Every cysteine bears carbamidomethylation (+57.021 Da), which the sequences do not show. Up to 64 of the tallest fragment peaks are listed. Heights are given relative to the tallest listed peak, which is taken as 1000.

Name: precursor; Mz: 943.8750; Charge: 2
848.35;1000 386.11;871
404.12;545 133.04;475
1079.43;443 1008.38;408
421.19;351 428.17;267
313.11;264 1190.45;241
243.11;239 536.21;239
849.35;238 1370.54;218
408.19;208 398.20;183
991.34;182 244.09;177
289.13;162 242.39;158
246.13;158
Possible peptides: {"ENCLYQACPSQDCNK": "99%"}
PTMs: only the fixed ones; Chemical formula: C74H115N23O29S3; Theoretical neutral mass: 1885.7393 Da; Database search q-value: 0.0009; Residues whose order the peaks leave open: E1-N2, Y5-Q6, P9-Q11, C13-K15
Assignments: {"immonium C(cam)": 133.04, "b2": 244.09, "b3-18": 386.11, "b3": 404.12, "y3": 421.19, "internal-PSQD": 428.17, "y4": 536.21, "y7": 848.35, "y8-17": 991.34, "y8": 1008.38, "y9": 1079.43, "y10-17": 1190.45, "y11": 1370.54}

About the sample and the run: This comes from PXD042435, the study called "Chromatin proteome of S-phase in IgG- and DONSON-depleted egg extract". Organism(s): Xenopus laevis. Sample details: material: egg extract replicating chromatin; fraction: band 08. Proteolytic enzyme: trypsin. The data come from Orbitrap Fusion Lumos.